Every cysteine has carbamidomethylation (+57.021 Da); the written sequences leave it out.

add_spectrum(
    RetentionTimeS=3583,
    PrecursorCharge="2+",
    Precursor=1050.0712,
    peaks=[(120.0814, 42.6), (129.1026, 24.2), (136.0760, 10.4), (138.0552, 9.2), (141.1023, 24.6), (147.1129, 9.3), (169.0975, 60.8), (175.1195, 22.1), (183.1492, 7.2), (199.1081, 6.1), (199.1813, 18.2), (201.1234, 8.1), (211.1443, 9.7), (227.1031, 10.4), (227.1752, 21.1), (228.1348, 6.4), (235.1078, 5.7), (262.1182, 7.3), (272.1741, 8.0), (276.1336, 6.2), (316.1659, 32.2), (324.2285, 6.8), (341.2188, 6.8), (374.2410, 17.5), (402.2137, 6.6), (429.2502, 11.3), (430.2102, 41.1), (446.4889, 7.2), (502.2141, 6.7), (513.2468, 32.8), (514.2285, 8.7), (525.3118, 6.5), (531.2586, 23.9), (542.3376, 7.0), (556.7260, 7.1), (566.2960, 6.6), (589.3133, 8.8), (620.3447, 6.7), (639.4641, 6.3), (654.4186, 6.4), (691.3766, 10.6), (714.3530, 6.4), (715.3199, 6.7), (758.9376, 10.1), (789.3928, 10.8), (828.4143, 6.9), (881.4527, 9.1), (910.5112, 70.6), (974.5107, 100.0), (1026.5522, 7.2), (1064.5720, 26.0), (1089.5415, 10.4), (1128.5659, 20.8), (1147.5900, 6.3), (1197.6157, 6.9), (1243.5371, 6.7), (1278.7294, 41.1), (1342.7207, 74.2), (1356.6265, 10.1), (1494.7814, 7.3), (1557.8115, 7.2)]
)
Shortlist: {"LLPAFNTPTGIPWAM[Oxidation]VNLK": "confident, 99%"}
PTMs: oxidation on M15
Chemical formula: C99H155N23O25S
Monoisotopic mass: 2098.1285 Da
Precursor mass error: -0.3 ppm
Share of listed intensity explained: 56%
Cleavages seen: 9 of 18
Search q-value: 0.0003
Measured neutral mass: 2098.128 Da
Peak annotations:
120.08	immonium F
129.10	y1-H2O
147.11	y1
199.18	a2
227.18	b2
316.17	int PAF
324.23	b3
374.24	y3
429.25	int LPAF
430.21	int PAFN
502.21	int PWAM[Oxidation]
531.26	int PAFNT
542.34	b5
620.34	y5
691.38	y6
715.32	int PWAM[Oxidation]VN
910.51	y8-CH4SO
974.51	y8
1278.73	y12-CH4SO
1342.72	y12
1557.81	y14

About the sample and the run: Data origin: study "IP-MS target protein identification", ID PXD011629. Recorded for this sample: material: SDS-PAGE gel band of immunoprecipitate; treatment: immunoprecipitation with monoclonal antibody; extract: antibody pull-down, in-gel digest. Proteins were subjected to digestion with trypsin. Spectra were acquired by HCD fragmentation.